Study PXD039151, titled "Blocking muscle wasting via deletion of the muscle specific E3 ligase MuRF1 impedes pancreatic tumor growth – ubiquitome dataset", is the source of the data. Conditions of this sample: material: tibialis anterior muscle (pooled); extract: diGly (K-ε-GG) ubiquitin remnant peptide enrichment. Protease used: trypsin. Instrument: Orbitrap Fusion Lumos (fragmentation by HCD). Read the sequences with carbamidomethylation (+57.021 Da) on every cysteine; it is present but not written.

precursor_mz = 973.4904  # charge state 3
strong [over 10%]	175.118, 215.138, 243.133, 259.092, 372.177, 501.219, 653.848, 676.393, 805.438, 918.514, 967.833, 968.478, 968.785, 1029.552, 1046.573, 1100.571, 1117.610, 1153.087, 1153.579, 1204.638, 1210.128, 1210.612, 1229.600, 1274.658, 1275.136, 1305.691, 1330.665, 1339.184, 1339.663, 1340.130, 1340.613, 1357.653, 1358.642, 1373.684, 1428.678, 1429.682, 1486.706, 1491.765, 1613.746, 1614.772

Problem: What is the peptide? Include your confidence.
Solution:
* ELEEISERLEEAGGATSAQIEMNKKR - 99%

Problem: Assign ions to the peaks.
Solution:
175.118 y1
215.138 a2
243.133 b2
259.092 EE internal
372.177 b3
501.219 b4
676.393 y5
805.438 y6
918.514 y7
968.478 b8-H2O
1029.552 y8-NH3
1046.573 y8
1100.571 y9-NH3
1117.610 y9
1153.087 y21++
1153.579 y21++ iso1
1204.638 y10
1210.612 b10-H2O
1305.691 y11
1340.613 b11-NH3
1357.653 b11
1428.678 b12
1429.682 b12 iso1
1613.746 b15

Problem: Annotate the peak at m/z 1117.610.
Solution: The peak at m/z 1117.610 is the ion y9, which here means the last 9 residues (AQIEMNKKR), charge 1+.

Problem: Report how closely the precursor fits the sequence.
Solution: Theoretical m/z 973.4890; mass error +1.5 ppm.